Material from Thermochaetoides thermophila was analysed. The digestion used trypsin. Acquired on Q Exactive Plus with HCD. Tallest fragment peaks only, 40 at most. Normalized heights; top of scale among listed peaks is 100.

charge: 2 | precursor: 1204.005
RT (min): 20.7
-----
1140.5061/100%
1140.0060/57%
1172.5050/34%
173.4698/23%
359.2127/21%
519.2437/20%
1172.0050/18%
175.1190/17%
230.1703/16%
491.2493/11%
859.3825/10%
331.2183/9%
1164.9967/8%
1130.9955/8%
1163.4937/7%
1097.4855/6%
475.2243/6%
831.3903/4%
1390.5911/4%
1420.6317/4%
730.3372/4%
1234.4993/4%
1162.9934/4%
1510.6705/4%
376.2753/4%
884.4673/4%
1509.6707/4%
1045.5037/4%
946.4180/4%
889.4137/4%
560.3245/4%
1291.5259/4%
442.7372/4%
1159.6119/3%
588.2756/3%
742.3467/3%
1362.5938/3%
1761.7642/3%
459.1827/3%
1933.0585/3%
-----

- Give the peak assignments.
  175.1190 -> y1, 230.1703 -> tag ion, 331.2183 -> a1, 359.2127 -> b1, 491.2493 -> a2, 519.2437 -> b2, 588.2756 -> y5-CH4SO, 730.3372 -> b4, 831.3903 -> a5, 859.3825 -> b5, 946.4180 -> b6, 1172.0050 -> p-CH4SO++, 1172.5050 -> p-CH4SO++ isotope, 1234.4993 -> b9, 1291.5259 -> b10, 1362.5938 -> a11, 1390.5911 -> b11

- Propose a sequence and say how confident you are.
  [+229.1629]-EC[+57.0215]PNESC[+57.0215]GAGVFM[+15.9949]ASM[+15.9949]QDR, 99%

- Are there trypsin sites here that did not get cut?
  No, none.

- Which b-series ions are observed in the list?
  b1, b2, b4, b5, b6, b9, b10 and b11.